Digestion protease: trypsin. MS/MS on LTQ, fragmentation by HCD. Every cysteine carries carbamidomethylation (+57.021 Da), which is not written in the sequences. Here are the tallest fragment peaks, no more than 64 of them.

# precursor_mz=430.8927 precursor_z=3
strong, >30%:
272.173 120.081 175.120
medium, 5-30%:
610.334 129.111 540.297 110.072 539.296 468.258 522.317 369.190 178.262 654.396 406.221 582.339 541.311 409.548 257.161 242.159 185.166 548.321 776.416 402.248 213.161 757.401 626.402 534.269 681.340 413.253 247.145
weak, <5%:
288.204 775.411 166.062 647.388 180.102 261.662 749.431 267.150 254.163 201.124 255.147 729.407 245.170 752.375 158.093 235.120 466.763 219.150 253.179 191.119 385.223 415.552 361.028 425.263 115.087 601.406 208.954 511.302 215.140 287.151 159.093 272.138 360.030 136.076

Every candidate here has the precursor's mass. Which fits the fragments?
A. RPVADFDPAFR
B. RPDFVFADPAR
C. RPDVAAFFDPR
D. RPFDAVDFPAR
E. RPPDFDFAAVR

Result: C, RPDVAAFFDPR.

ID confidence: 99%
Fragment annotation: 120.081 [imm(F)], 158.093 [y1-NH3], 175.120 [y1], 254.163 [b2], 255.147 [y2-NH3], 272.173 [y2], 369.190 [b3], 468.258 [b4], 511.302 [a5], 534.269 [y4], 539.296 [b5], 582.339 [a6], 610.334 [b6], 681.340 [y5], 729.407 [a7], 752.375 [y6], 757.401 [b7]